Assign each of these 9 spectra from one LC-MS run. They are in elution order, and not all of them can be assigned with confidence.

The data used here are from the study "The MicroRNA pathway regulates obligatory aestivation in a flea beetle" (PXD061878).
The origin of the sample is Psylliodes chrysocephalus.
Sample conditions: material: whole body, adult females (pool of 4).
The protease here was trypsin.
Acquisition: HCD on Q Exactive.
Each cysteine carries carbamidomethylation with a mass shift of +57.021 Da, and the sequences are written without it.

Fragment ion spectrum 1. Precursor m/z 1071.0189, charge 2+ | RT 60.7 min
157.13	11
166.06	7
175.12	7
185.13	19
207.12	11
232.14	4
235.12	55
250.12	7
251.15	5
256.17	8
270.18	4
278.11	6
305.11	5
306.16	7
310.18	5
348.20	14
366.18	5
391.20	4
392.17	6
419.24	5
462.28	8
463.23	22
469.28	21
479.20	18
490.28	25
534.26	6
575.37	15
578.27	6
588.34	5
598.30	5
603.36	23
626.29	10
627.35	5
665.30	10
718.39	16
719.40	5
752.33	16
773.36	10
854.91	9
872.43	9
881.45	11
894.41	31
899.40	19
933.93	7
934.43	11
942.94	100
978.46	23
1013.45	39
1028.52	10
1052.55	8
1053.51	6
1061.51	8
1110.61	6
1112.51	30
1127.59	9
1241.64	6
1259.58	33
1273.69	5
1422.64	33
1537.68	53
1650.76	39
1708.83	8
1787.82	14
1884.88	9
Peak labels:
y(1) +R: 175.12
y(2) +G: 232.14
y(3) +C: 392.17
y(4) +S: 479.20
y(5) +V: 578.27
y(6) +S: 665.30
y(7) +S: 752.33
y(8) +F: 899.40
y(9) +N: 1013.45
y(10) +V: 1112.51
y(11) +F: 1259.58
y(12) +Y: 1422.64
y(13) +D: 1537.68
y(14) +L: 1650.76
y(15) +H: 1787.82
y(15)++: 894.41
y(16) +P: 1884.88
y(16)++: 942.94
y(17)++ +A: 978.46
b(2) +AL: 185.13
b(3) +A: 256.17
b(5) +PH: 490.28
b(6) +L: 603.36
b(7) +D: 718.39
b(8) +Y: 881.45
b(9) +F: 1028.52
b(10) +V: 1127.59
b(11) +N: 1241.64
y(16)-H2O++: 933.93
y(16)-NH3++: 934.43
a(2): 157.13
a(5): 462.28
a(6): 575.37
parent-H2O++: 1061.51
int PH-CO: 207.12
int PH: 235.12
int HL: 251.15
int APH: 306.16
int PHL: 348.20
int HLD: 366.18
int LAPH: 419.24
int PHLD: 463.23
int PHLDY: 626.29
int PHLDYF: 773.36
Best candidate: ALAPHLDYFVNFSSVSCGR as its M+1 isotope
Conf.: 99%
Close rivals: none found
Modified residues: only the fixed ones
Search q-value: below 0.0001
Organism: Psylliodes chrysocephalus

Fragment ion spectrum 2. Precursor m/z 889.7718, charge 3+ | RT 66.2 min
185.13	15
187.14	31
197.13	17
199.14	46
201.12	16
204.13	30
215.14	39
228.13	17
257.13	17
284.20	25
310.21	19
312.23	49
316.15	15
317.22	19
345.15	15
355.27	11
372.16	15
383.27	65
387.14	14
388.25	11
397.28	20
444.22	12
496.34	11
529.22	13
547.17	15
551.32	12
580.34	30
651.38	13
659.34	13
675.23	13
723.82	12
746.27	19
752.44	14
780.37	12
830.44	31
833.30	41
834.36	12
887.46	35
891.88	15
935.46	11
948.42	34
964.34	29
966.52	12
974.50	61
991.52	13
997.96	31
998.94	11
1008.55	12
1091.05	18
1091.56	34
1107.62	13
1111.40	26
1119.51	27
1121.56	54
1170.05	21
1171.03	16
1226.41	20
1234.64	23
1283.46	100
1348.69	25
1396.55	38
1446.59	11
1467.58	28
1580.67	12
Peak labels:
y(2) +GK: 204.13
y(3) +I: 317.22
y(4) +A: 388.25
y(5) +Y: 551.32
y(16)++: 891.88
y(17)++ +I: 948.42
y(18)++ +V: 997.96
y(20)++ +GW: 1119.51
y(21)++ +T: 1170.05
b(2) +LT: 215.14
b(2)-H2O: 197.13
b(3)-H2O: 310.21
a(2): 187.14
int TGW: 345.15
Best candidate: LTITGWVIDNSYGDHVDNDYAIGK as its M+1 isotope
Conf.: 90%
Close rivals: none found
Modified residues: none
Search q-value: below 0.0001
Organism: Psylliodes chrysocephalus

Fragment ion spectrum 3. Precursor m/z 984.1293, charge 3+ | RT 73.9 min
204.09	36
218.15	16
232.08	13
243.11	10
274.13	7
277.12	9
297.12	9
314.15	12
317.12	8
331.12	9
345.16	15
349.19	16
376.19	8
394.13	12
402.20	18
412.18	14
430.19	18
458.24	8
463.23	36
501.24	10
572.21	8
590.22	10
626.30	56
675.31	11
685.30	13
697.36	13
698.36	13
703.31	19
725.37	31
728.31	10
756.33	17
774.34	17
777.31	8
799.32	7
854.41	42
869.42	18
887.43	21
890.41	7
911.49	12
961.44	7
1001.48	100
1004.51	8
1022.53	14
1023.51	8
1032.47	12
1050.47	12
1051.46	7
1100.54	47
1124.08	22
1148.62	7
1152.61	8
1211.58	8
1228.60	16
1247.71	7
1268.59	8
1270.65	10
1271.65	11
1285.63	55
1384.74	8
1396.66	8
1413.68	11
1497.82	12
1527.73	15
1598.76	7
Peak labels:
y(2) +AK: 218.15
y(3) +M: 349.19
y(4) +N: 463.23
y(5) +Y: 626.30
y(6) +V: 725.37
y(7) +E: 854.41
y(8) +F: 1001.48
y(8)++: 501.24
y(9) +V: 1100.54
y(10) +Q: 1228.60
y(11) +G: 1285.63
y(12) +Q: 1413.68
y(13) +N: 1527.73
y(14) +A: 1598.76
b(4): 331.12
b(5) +V: 430.19
b(6) +C: 590.22
b(7) +I: 703.31
b(8) +A: 774.34
b(9) +L: 887.43
y(10)-NH3: 1211.58
y(11)-NH3: 1268.59
y(12)-NH3: 1396.66
b(5)-H2O: 412.18
b(6)-H2O: 572.21
b(7)-H2O: 685.30
b(8)-H2O: 756.33
b(9)-H2O: 869.42
a(5): 402.20
a(7): 675.31
int NQ: 243.11
int FE: 277.12
int ANQ: 314.15
int CIA: 345.16
int VFE: 376.19
int CIAL: 458.24
Best candidate: GTDGVCIALYGDGAANQGQVFEVYNMAK as its M+2 isotope
Conf.: 99%
Close rivals: none found
Modified residues: only the fixed ones
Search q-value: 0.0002
Organism: Psylliodes chrysocephalus

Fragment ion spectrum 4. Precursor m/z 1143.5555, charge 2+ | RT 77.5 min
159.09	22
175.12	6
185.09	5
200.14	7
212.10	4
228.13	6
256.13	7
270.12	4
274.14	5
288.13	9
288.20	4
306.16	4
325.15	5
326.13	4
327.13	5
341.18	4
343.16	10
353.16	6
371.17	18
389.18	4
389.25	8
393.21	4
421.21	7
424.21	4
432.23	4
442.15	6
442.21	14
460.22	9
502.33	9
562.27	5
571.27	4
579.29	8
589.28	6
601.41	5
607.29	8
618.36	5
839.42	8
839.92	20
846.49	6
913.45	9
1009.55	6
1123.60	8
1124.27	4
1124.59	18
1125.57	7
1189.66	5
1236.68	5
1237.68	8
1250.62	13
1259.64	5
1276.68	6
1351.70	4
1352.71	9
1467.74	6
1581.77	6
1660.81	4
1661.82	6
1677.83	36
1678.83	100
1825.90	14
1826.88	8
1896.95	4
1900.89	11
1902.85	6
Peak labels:
y(1) +R: 175.12
y(2) +L: 288.20
y(3) +T: 389.25
y(4) +L: 502.33
y(5) +V: 601.41
y(7) +NM: 846.49
y(8) +Y: 1009.55
y(9) +N: 1123.60
y(10) +I: 1236.68
y(11) +D: 1351.70
y(13) +N(+0.98)D: 1581.77
y(14) +P: 1678.83
y(14)++: 839.92
y(15) +F: 1825.90
y(15)++: 913.45
y(16) +A: 1896.95
b(2) +WT: 288.13
b(3) +T: 389.18
b(4) +A: 460.22
b(5) +F: 607.29
y(14)-H2O: 1660.81
b(2)-H2O: 270.12
b(3)-H2O: 371.17
b(4)-H2O: 442.21
b(5)-H2O: 589.28
a(4): 432.23
a(5): 579.29
int IN-CO: 200.14
int IN: 228.13
int TTA-H2O: 256.13
int TTA: 274.14
int DIN: 343.16
int TTAF: 421.21
immonium W: 159.09
y(10) iso1: 1237.68
y(11) iso1: 1352.71
y(14)-H2O iso1: 1661.82
Best candidate: WTTAFPN(+0.98)DDINYNMVLTLR as its M+1 isotope
Conf.: 60%
Close rivals: WTTAFPNDDIN(+0.98)YNMVLTLR as its M+1 isotope, probability 20%; WTTAFPNDDINYNMVLTLR as its M+2 isotope, probability 10%
Deamidation and a 13C precursor both add about 1 Da.
Organism: Psylliodes chrysocephalus

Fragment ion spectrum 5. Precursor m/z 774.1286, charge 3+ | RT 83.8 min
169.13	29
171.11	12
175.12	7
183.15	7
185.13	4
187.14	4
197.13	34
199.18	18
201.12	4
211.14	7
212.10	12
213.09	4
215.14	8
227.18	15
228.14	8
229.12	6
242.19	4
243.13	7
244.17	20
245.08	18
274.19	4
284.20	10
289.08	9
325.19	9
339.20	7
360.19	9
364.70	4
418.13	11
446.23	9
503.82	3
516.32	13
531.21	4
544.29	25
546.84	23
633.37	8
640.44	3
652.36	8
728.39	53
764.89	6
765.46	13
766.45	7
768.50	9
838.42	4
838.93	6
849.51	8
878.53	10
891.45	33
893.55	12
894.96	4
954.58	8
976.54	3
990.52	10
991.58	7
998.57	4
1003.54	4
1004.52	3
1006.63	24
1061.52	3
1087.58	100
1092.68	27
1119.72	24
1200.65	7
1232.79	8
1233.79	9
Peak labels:
y(1) +R: 175.12
y(2) +V: 274.19
y(4) +LE: 516.32
y(6) +PD: 728.39
y(6)++: 364.70
y(7) +Y: 891.45
y(7)++: 446.23
y(8) +V: 990.52
y(9) +P: 1087.58
y(9)++: 544.29
y(10) +L: 1200.65
b(2) +LK: 242.19
b(8): 893.55
b(9) +L: 1006.63
b(9)++: 503.82
b(10) +L: 1119.72
b(11) +L: 1232.79
int PV-CO: 169.13
int PI-CO: 183.15
int AL: 185.13
int PV: 197.13
int LL-CO: 199.18
int DL-CO: 201.12
int PI: 211.14
int PD: 213.09
int LE-CO: 215.14
int LL: 227.18
int DL: 229.12
int LE: 243.13
int PIQ: 339.20
int PVY: 360.19
int PIQALE: 652.36
b(11) iso1: 1233.79
Best candidate: LKPIQALELLLPVYPDLEVR as its M+1 isotope
Conf.: 99%
Close rivals: none found
Modified residues: none
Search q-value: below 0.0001
Organism: Psylliodes chrysocephalus

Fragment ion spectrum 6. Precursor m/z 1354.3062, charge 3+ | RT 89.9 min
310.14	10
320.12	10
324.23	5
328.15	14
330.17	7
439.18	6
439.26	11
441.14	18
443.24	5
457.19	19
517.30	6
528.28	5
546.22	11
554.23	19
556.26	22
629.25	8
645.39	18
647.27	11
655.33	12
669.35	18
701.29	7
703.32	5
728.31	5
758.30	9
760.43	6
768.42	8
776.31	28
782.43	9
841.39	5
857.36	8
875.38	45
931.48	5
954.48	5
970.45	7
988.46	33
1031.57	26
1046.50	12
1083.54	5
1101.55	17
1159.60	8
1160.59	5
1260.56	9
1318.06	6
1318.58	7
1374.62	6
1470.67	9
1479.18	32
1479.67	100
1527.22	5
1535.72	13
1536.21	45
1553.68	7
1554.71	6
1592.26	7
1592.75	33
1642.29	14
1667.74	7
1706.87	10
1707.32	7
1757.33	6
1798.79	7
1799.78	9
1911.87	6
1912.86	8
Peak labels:
y(4): 517.30
y(5) +K: 645.39
y(9): 1031.57
y(13): 1553.68
y(14) +N: 1667.74
y(29)++: 1707.32
b(3) +FGD: 320.12
b(5) +PE: 546.22
b(6) +T: 647.27
b(7) +E: 776.31
b(8) +V: 875.38
b(9) +I: 988.46
b(10) +L: 1101.55
b(7)-H2O: 758.30
b(8)-H2O: 857.36
b(9)-H2O: 970.45
b(10)-H2O: 1083.54
int PET-H2O: 310.14
int ILP: 324.23
int PET: 328.15
int TEV: 330.17
int PLLD: 439.26
int PETE: 457.19
int PETEV: 556.26
int PETEVI: 669.35
Best candidate: FGDPETEVILPLLDSDLYDIM(+15.99)NSCCDGTLDKQEIK as its M+1 isotope
Conf.: 80%
Close rivals: FGDPETEVILP(+15.99)LLDSDLYDIMNSCCDGTLDKQEIK as its M+1 isotope, probability 5%
Same sequence; the site is what is uncertain.
Organism: Psylliodes chrysocephalus

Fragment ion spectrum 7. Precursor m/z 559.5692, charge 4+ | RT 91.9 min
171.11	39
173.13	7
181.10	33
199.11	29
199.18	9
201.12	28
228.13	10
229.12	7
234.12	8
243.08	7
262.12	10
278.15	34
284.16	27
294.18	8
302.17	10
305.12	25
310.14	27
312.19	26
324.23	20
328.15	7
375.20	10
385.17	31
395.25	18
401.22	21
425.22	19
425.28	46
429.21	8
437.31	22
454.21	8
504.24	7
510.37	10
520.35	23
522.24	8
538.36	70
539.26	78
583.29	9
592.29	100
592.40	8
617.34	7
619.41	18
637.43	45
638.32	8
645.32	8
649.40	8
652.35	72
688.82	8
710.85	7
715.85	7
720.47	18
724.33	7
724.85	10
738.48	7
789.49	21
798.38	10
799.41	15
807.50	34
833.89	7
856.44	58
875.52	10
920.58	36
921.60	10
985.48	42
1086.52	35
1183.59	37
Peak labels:
y(2) +MK: 278.15
y(3) +F: 425.22
y(4) +N: 539.26
y(5) +I: 652.35
y(6) +F: 799.41
y(7) +G: 856.44
y(8) +E: 985.48
y(9) +T: 1086.52
y(10) +P: 1183.59
y(10)++: 592.29
b(2) +TP: 199.11
b(3) +I: 312.19
b(4) +L: 425.28
b(5) +L: 538.36
b(6) +V: 637.43
b(7) +T: 738.48
y(4)-NH3: 522.24
y(10)-H2O++: 583.29
b(2)-H2O: 181.10
b(3)-H2O: 294.18
b(5)-H2O: 520.35
b(6)-H2O: 619.41
b(7)-H2O: 720.47
b(8)-H2O: 807.50
b(9)-H2O: 920.58
a(2): 171.11
a(5): 510.37
int VT-CO: 173.13
int VT: 201.12
int IN: 228.13
int NF-CO: 234.12
int NF: 262.12
int TSL-H2O: 284.16
int TSL: 302.17
int PTE-H2O: 310.14
int PIL: 324.23
int PTE: 328.15
int FIN: 375.20
int PTEG: 385.17
int PILL: 437.31
int PTEGFI: 645.32
Best candidate: TPILLVTSLIPTEGFINFMK as its M+1 isotope
Conf.: 99%
Close rivals: none found
Modified residues: none
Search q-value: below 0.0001
Organism: Psylliodes chrysocephalus

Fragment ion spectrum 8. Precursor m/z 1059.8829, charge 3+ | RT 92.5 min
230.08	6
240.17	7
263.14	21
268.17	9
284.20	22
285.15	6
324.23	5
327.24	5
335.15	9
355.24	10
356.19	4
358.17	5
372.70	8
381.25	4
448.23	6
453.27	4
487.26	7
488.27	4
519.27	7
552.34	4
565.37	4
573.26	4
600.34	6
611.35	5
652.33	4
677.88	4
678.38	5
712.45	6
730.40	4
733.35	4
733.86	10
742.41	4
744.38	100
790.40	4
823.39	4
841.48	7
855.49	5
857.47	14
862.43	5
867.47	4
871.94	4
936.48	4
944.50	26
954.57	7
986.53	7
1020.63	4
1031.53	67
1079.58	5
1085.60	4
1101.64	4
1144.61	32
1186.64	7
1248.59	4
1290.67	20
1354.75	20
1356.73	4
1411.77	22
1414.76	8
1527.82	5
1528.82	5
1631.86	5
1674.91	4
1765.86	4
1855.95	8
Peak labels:
y(2) +CR: 335.15
y(3) +L: 448.23
y(4) +A: 519.27
y(6) +PQ: 744.38
y(6)++: 372.70
y(7) +L: 857.47
y(8) +S: 944.50
y(9) +S: 1031.53
y(10) +I: 1144.61
y(12) +PI: 1354.75
y(12)++: 677.88
y(13) +G: 1411.77
y(15) +GY: 1631.86
b(3) +LVA: 284.20
b(4) +A: 355.24
b(6) +PL: 565.37
b(7) +F: 712.45
b(8) +E: 841.48
b(9) +L: 954.57
b(10) +F: 1101.64
a(4): 327.24
int GPI: 268.17
int PII: 324.23
int GPII: 381.25
int PLFE: 487.26
int PLFEL: 600.34
y(12)++ iso1: 678.38
Best candidate: LVAAPLFELFDN(+0.98)SQGYGPIISSLPQALCR
Conf.: 45%
Close rivals: LVAAPLFELFDNSQGYGPIISSLPQALCR as its M+1 isotope, probability 35%; LVAAPLFELFDNSQ(+0.98)GYGPIISSLPQALCR, probability 10%
Deamidation and a 13C precursor both add about 1 Da.
Organism: Psylliodes chrysocephalus

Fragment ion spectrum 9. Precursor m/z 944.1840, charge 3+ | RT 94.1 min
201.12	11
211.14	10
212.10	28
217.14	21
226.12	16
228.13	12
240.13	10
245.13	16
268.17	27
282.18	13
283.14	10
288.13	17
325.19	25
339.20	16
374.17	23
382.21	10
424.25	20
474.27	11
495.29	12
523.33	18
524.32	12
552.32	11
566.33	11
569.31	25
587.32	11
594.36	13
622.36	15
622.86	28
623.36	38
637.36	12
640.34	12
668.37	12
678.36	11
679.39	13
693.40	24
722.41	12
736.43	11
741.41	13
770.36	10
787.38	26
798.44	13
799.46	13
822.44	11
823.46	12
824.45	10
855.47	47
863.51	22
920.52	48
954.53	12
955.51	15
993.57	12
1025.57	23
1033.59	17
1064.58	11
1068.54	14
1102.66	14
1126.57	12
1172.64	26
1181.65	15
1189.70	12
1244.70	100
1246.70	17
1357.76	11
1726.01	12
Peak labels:
y(6): 622.36
y(7) +A: 693.40
y(9) +GI: 863.51
y(10) +G: 920.52
y(11) +L: 1033.59
y(13) +PN: 1244.70
y(13)++: 622.86
y(14) +L: 1357.76
y(14)++: 679.39
b(2) +MI: 245.13
b(3) +E: 374.17
b(6) +INW: 787.38
b(9) +PAI: 1068.54
b(6)-NH3: 770.36
a(2): 217.14
int LGG: 228.13
int PAI: 282.18
int LPN: 325.19
int PAIG: 339.20
int PNLG: 382.21
int VLPN: 424.25
int PNLGGI: 552.32
int PAIGFT: 587.32
y(13)++ iso1: 623.36
Best candidate: MIEINWPAIGFTVLPNLGGIAGGFITK as its M+1 isotope
Conf.: 90%
Close rivals: none found
Modified residues: none
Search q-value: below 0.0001
Organism: Psylliodes chrysocephalus